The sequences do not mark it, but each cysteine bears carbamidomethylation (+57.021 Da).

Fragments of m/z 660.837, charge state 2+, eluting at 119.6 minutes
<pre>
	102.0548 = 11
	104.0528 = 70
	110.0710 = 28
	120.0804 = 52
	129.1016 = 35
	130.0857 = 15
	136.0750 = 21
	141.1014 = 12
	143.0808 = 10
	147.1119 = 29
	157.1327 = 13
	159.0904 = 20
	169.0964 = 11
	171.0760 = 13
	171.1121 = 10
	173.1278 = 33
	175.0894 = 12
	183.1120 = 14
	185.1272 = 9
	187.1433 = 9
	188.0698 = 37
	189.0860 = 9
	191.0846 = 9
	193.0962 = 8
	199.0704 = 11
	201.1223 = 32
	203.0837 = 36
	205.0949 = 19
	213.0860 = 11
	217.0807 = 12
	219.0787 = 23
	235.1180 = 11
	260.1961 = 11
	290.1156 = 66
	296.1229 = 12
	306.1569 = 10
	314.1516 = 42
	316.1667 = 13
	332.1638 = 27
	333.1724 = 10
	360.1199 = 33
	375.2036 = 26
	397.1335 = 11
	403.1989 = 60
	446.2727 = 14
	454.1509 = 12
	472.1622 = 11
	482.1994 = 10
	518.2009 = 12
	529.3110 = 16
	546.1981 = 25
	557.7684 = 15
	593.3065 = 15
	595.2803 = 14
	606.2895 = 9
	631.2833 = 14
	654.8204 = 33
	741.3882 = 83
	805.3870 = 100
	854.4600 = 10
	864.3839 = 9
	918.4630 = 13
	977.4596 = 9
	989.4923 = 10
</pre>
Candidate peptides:
  LSMAIPDM(ox)WIK (confident, 99%)
Theoretical neutral mass: 1319.6618 Da | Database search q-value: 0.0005 | Protein: 1,4-alpha-glucan-branching enzyme (DASC09_010600, A0AAV5QH05) | Protein positions: 434-444 | Precursor neutral mass: 1319.659 Da | Stretches of unproven order: L1-S2, P6-D7
Labelled peaks:
<pre>
	102.0548 = 11 unassigned
	104.0528 = 70 immonium M
	110.0710 = 28 unassigned
	120.0804 = 52 unassigned
	129.1016 = 35 y1-H2O
	130.0857 = 15 y1-NH3
	136.0750 = 21 unassigned
	141.1014 = 12 unassigned
	143.0808 = 10 unassigned
	147.1119 = 29 y1
	157.1327 = 13 unassigned
	159.0904 = 20 immonium W
	169.0964 = 11 unassigned
	171.0760 = 13 unassigned
	171.1121 = 10 unassigned
	173.1278 = 33 a2
	175.0894 = 12 unassigned
	183.1120 = 14 b2-H2O
	185.1272 = 9 unassigned
	187.1433 = 9 unassigned
	188.0698 = 37 unassigned
	189.0860 = 9 unassigned
	191.0846 = 9 unassigned
	193.0962 = 8 unassigned
	199.0704 = 11 unassigned
	201.1223 = 32 b2
	203.0837 = 36 unassigned
	205.0949 = 19 unassigned
	213.0860 = 11 unassigned
	217.0807 = 12 unassigned
	219.0787 = 23 unassigned
	235.1180 = 11 unassigned
	260.1961 = 11 y2
	290.1156 = 66 internal SMA
	296.1229 = 12 unassigned
	306.1569 = 10 unassigned
	314.1516 = 42 b3-H2O
	316.1667 = 13 internal MAI
	332.1638 = 27 b3
	333.1724 = 10 unassigned
	360.1199 = 33 internal PDM(ox)
	375.2036 = 26 a4
	397.1335 = 11 unassigned
	403.1989 = 60 b4
	446.2727 = 14 y3
	454.1509 = 12 unassigned
	472.1622 = 11 unassigned
	482.1994 = 10 unassigned
	518.2009 = 12 unassigned
	529.3110 = 16 y4-CH4SO
	546.1981 = 25 internal PDM(ox)W
	557.7684 = 15 unassigned
	593.3065 = 15 y4
	595.2803 = 14 y10-H2O 2+
	606.2895 = 9 unassigned
	631.2833 = 14 unassigned
	654.8204 = 33 unassigned
	741.3882 = 83 y6-CH4SO
	805.3870 = 100 y6
	854.4600 = 10 unassigned
	864.3839 = 9 unassigned
	918.4630 = 13 y7
	977.4596 = 9 unassigned
	989.4923 = 10 y8
</pre>

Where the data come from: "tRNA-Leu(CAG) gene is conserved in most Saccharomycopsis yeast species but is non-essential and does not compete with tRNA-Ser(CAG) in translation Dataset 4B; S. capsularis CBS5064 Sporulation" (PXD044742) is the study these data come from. Source organism: Saccharomycopsis capsularis. The digestion used trypsin. MS2 spectra: HCD, acquired on Q Exactive.